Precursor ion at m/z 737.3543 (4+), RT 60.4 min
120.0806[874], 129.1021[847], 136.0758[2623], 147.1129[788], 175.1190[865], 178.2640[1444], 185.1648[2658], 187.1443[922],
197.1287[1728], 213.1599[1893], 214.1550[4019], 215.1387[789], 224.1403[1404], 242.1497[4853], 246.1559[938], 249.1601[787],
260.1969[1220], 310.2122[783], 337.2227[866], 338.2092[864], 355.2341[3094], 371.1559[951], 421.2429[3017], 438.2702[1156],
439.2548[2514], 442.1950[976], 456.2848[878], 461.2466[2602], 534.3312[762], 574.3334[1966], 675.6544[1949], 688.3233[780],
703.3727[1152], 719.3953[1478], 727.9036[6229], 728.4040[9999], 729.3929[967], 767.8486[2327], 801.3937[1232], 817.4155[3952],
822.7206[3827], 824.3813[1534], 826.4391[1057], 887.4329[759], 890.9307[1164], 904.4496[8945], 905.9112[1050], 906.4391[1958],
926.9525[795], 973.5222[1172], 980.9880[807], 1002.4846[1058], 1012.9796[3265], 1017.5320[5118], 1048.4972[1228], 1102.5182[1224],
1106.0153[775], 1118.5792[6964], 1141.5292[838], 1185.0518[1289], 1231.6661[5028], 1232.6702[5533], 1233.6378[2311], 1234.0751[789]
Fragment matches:
imm Y 136.0758
y14++ 824.3813
y9+ 1102.5182
y2+ 260.1969
b9+ 973.5222
b8+ 826.4391
y15++ 905.9112
imm F 120.0806
y1-H2O+ 129.1021
y1+ 147.1129
Sequences that fit:
1. KSPSIQGQFYYITDDTPHQSYDDLK	probable
Modified residues: none | Formula: C132H192N32O45 | Error: +5.5 ppm | Intensity explained: 9% | Bonds covered: 7 of 24 | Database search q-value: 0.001 | Observed mass: 2945.388 Da | Residues whose order the peaks leave open: K1-Q8, I12-T16, P17-D23
Apparently also in the isolation window: QLLTLSNELSQAR, charge 2, m/z 736.91; its peaks: y1+ 175.1190, b2+ 242.1497, y2+ 246.1559, b3+ 355.2341, b4+ 456.2848, y4+ 461.2466, y5+ 574.3334, y6+ 703.3727, y7+ 817.4155, y8+ 904.4496, y9+ 1017.5320, y10+ 1118.5792, y11+ 1231.6661

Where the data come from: The sample was sourced from Mus musculus. 80S monosomes isolated; proteins extracted in urea buffer, trypsin digested, desalted on tC18 Sep-Pak; nanoLC (Easy-nLC 1200, PepMap C18 trap and 25 cm analytical column) coupled to Orbitrap Fusion Lumos. Experimental condition: material: kidney; time: adult; extract: 80S ribosome (monosome) proteins. Digestion protease: trypsin. Data were collected with HCD fragmentation on Orbitrap Fusion Lumos.